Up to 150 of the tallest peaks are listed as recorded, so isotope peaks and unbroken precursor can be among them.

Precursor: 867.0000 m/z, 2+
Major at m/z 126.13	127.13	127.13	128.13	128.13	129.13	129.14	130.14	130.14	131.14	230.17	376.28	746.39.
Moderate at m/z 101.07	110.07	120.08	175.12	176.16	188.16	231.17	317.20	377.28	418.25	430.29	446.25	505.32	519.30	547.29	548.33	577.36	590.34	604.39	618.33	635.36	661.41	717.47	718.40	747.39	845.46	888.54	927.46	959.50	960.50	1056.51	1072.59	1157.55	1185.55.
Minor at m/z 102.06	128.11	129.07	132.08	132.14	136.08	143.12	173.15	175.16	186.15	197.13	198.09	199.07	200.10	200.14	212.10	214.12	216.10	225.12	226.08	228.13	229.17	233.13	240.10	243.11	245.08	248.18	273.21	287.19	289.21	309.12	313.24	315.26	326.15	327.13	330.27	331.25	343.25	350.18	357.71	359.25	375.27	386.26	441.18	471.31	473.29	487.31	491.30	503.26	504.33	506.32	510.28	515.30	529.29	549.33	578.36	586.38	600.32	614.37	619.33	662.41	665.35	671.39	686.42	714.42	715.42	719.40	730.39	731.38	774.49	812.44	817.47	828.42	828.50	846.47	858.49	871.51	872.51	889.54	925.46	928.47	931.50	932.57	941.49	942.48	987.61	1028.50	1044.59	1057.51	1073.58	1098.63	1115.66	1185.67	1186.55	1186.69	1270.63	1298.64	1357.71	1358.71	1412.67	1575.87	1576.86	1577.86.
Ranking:
1. [TMT6plex]-SETAQVNLLGDK[TMT6plex] (confidence 99%)
Mods: a TMT 6/10/11-plex tag on the N-terminus and a TMT 6/10/11-plex tag on K12; Chemical formula: C69[13C]8H131N17[15N]2O25; Bond coverage: 11 of 11; Taxon: Mus musculus; Measured neutral mass: 1731.985 Da; Residues the ladder does not order: none
Matched peaks: 376.28 -> y1, 491.30 -> y2, 548.33 -> y3, 661.41 -> y4, 774.49 -> y5, 888.54 -> y6, 987.61 -> y7, 1115.66 -> y8, 317.20 -> b1, 446.25 -> b2, 547.29 -> b3, 618.33 -> b4, 746.39 -> b5, 845.46 -> b6, 959.50 -> b7, 1072.59 -> b8, 1185.67 -> b9, 1357.71 -> b11, 359.25 -> y1-NH3, 473.29 -> y2-H2O, 871.51 -> y6-NH3, 1098.63 -> y8-NH3, 529.29 -> b3-H2O, 600.32 -> b4-H2O, 941.49 -> b7-H2O, 942.48 -> b7-NH3, 289.21 -> a1, 418.25 -> a2, 519.30 -> a3, 590.34 -> a4, 718.40 -> a5, 817.47 -> a6, 931.50 -> a7, 1044.59 -> a8, 858.49 -> p-NH3 2+, 101.07 -> imm Q, 102.06 -> imm E, 230.17 -> tag ion, 126.13 -> reporter, 127.13 -> reporter, 127.13 -> reporter, 128.13 -> reporter, 128.13 -> reporter, 129.13 -> reporter, 129.14 -> reporter, 130.14 -> reporter, 130.14 -> reporter, 131.14 -> reporter, 132.14 -> reporter 13C, 231.17 -> tag ion 13C, 377.28 -> y1 13C, 549.33 -> y3 13C, 619.33 -> b4 13C, 662.41 -> y4 13C, 719.40 -> a5 13C, 747.39 -> b5 13C, 846.47 -> b6 13C, 872.51 -> y6-NH3 13C, 889.54 -> y6 13C, 960.50 -> b7 13C, 1358.71 -> b11 13C

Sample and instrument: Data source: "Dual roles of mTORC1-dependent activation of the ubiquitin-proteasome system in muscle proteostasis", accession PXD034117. The origin of the sample is Mus musculus. Sample details: material: skeletal muscle. Proteins were digested with trypsin. Note that the instrument was Q Exactive HF.